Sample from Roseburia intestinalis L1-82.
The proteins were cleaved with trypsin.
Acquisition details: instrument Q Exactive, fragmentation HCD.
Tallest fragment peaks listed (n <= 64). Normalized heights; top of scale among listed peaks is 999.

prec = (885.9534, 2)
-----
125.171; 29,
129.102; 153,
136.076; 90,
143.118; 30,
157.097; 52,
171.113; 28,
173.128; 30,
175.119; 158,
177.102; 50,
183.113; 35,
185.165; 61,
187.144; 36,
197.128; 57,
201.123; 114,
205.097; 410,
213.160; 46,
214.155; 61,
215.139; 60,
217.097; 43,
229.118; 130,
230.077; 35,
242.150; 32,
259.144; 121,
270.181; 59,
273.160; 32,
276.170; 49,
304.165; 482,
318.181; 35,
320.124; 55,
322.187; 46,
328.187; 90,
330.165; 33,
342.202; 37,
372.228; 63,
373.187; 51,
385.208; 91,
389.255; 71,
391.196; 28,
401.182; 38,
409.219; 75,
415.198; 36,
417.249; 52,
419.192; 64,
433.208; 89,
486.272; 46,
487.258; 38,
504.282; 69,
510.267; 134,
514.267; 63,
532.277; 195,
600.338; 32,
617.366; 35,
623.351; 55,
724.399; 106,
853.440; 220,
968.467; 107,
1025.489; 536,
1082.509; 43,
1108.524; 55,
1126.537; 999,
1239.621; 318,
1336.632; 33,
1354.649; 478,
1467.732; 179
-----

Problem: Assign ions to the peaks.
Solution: internal GV-CO (129.10); internal GV (157.10); y1 (175.12); a2 (177.10); internal VL-CO (185.17); internal IT-CO (187.14); internal IT-H2O (197.13); internal LD-CO (201.12); b2 (205.10); internal VL (213.16); internal IT (215.14); internal LD (229.12); internal GVL (270.18); a3 (276.17); b3 (304.17); y2 (322.19); internal VLD (328.19); internal DIT (330.17); internal LDI (342.20); internal GVLD (385.21); a4 (389.26); y3 (409.22); b4 (417.25); a5 (504.28); y4 (510.27); b5-H2O (514.27); b5 (532.28); y5 (623.35); y6 (724.40); y7 (853.44); y8 (968.47); y9 (1025.49); y10-H2O (1108.52); y10 (1126.54); y11 (1239.62); y12-H2O (1336.63); y12 (1354.65); y13 (1467.73)

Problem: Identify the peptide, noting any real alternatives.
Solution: FGVLDITGDETITSFR
Reliability: 99%

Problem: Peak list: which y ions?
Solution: y1, y2, y3, y4, y5, y6, y7, y8, y9, y10, y11, y12 and y13.

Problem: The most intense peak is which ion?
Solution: m/z 1126.537: y10, the last 10 residues (TGDETITSFR), charge 1+.